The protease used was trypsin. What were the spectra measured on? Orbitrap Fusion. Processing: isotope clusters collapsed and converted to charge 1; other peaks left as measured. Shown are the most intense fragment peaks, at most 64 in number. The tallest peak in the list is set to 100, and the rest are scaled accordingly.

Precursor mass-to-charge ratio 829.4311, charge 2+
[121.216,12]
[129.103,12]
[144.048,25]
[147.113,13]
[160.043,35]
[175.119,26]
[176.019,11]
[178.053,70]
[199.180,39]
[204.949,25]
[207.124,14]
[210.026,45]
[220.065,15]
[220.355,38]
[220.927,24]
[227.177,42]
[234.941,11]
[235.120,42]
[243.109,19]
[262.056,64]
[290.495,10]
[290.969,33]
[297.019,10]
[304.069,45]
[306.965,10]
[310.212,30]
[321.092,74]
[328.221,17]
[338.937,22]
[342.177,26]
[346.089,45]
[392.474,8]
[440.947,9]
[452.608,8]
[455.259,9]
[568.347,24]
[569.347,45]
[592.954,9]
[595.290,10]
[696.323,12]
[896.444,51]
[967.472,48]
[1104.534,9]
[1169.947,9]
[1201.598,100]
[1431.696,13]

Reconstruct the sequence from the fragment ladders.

Precursor m/z 829.4311 at 2+ works out to 1656.848 Da neutral mass.

y ions, from the C-terminus, starting at water plus a proton (19.018):
y1 175.119: +156.101 = R
y? 595.290: +420.171 = residues left unassigned
y? 696.323: +101.033 = T
y? 896.444: +200.121 = a gap that fits L/I + S, or T + V (order open)
y? 967.472: +71.028 = A
y? 1104.534: +137.062 = H
y? 1201.598: +97.064 = P
y? 1431.696: +230.098 = a gap that fits E + T, or M + V (order open)
Interval from the last y ion to the full peptide (MH+): 226.16 = perhaps L/I + L/I

We read the b series from the N-terminus, starting from a proton (1.007):
b2 227.177: +226.170 = perhaps L/I + L/I
b3 328.221: +101.044 = T

The complement of y 1201.598 lies 129.04 from b 328.221: E

Reading, N- to C-terminus: {226.170}TEPHA{200.121}T{420.171}R (unresolved stretches are given as masses).

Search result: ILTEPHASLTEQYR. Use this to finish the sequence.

- IL: calculated 226.168, observed 226.170
- SL: calculated 200.116, observed 200.121
- EQY: calculated 420.164, observed 420.171
Whole peptide: calculated 1656.847 Da, measured 1656.848.

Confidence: secure
Fragment matches: y1 = 175.119, y4 = 595.290, y5 = 696.323, y7 = 896.444, y8 = 967.472, y9 = 1104.534, y10 = 1201.598, y12 = 1431.696, b2 = 227.177, b3 = 328.221, b3-H2O = 310.212, a2 = 199.180